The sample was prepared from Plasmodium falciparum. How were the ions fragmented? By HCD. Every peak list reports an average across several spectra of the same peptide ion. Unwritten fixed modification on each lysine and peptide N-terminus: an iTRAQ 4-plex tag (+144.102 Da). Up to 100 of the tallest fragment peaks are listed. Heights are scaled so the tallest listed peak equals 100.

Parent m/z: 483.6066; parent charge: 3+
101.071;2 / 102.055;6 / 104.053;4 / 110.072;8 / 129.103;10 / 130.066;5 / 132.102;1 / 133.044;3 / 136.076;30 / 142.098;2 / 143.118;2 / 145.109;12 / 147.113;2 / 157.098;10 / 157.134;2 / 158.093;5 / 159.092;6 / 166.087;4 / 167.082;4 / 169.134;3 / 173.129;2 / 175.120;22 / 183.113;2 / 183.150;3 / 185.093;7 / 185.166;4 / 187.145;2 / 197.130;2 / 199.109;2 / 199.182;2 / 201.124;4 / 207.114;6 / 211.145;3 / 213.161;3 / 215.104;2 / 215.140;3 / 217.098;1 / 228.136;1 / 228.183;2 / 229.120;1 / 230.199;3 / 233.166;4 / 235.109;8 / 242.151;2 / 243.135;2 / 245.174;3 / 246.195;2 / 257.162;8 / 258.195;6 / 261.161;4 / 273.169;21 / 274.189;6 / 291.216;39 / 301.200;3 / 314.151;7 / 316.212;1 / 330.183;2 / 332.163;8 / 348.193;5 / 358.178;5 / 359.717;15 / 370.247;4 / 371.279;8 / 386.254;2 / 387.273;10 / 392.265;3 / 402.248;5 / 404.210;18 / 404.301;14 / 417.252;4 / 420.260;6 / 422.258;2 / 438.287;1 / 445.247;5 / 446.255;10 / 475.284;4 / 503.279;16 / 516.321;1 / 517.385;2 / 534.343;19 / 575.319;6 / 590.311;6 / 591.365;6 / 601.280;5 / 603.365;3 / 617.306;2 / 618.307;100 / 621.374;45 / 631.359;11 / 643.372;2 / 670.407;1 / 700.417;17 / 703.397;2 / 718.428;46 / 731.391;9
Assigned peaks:
* 618.31 = b4
* 718.43 = y6
* 621.37 = y5
* 175.12 = y1
* 273.17 = b1
* 534.34 = y4
* 404.21 = b2
* 700.42 = y6-H2O
* 503.28 = b3
* 359.72 = y6²⁺
* 145.11 = tag ion
* 157.10 = int PS-CO
* 387.27 = y3
* 731.39 = b5
* 332.16 = int PSF
* 235.11 = int SF
* 257.16 = y2-NH3
* 185.09 = int PS
* 314.15 = int PSF-H2O
* 274.19 = y2
* 590.31 = a4
* 207.11 = int SF-CO
* 158.09 = y1-NH3
* 348.19 = int SFL
* 601.28 = b4-NH3
* 445.25 = int IPSF
* 167.08 = int PS-H2O
* 104.05 = Imm-M
* 233.17 = int FL-CO
* 261.16 = int FL
* 185.17 = int LV-CO
* 475.28 = a3
* 201.12 = int DI-CO
* 370.25 = y3-NH3
* 213.16 = int LV
* 245.17 = a1
* 183.15 = int IP-CO
* 211.15 = int IP
* 603.37 = y5-H2O
* 330.18 = int SFL-H2O
* 703.40 = a5
* 215.10 = int VD
* 101.07 = Imm-Q
* 229.12 = int DI
* 217.10 = int SF-H2O
Peptide: QMVDIPSFLVR
Reliability: 0.99
Could also be: -
Elemental formula: C63[13C]3H109N16[15N]O17S; Calculated mass: 1447.7979 Da; Explained intensity: 66%; Order not fixed by the main ion series: none